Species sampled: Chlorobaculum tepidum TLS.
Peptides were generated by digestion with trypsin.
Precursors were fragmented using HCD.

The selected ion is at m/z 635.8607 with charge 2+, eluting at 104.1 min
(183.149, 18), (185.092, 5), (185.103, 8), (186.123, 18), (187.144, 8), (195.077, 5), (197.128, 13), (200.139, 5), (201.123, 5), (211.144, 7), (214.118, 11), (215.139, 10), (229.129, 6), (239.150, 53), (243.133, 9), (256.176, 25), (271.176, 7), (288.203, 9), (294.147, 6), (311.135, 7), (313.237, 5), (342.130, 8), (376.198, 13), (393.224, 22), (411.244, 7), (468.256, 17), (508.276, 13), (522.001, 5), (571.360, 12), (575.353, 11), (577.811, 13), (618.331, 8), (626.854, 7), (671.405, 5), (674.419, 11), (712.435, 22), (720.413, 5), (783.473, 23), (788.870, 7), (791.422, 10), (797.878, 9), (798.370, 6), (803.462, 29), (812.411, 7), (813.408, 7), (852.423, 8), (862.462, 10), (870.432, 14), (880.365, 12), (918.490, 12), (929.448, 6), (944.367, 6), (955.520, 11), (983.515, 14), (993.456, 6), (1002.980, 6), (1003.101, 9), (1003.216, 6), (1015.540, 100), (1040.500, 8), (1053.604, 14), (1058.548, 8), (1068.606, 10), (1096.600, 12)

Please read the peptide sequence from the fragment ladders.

A neutral mass of 1269.707 Da follows from the precursor at m/z 635.8607 with charge 2+.

Starting from water plus a proton (19.018), the y series reads from the C-terminus:
y2 288.203: +269.185 = a gap, perhaps L/I + R
y? 575.353: +287.150 = a gap, perhaps M + R
y? 674.419: +99.066 = V
y? 803.462: +129.043 = E
y? 918.490: +115.028 = D
y? 1015.540: +97.050 = P
Last y ion to whole peptide (MH+): 255.17 = a gap, perhaps R + V

The b series is read from the N-terminus and starts from a proton (1.007):
b2 256.176: +255.169 = a gap, perhaps R + V
b4 468.256: +212.080 = a gap, perhaps D + P
b? 870.432: +402.176 = an open gap
b? 983.515: +113.083 = L/I
b? 1096.600: +113.085 = L/I
Beyond the last b ion, up to the whole peptide (MH+, less water): 156.10 = R

The complement of y 575.353 lies 174.06 from b 870.432: a gap, perhaps A + C, or S + S

Sequence with mass gaps: [gap 255.169]PDEV[gap 174.06]LLR. Any L could be I.

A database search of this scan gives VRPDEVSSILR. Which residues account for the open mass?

255.169 Da is VR, whose residues add up to 255.170.
174.06 Da is SS, whose residues add up to 174.064.
Calculated mass 1269.704 Da; observed 1269.707 Da.

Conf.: secure, 99%
Fragment assignments:
- internal SI, 201.123
- b2-NH3, 239.150
- b2, 256.176
- y2-NH3, 271.176
- y2, 288.203
- internal PDE, 342.130
- b4, 468.256
- y9++, 508.276
- y5, 575.353
- y10-NH3++, 577.811
- prec-H2O++, 626.854
- y6, 674.419
- y7, 803.462
- b8-H2O, 852.423
- b8, 870.432
- y8, 918.490
- a9, 955.520
- b9, 983.515
- y9, 1015.540
- a10, 1068.606
- b10, 1096.600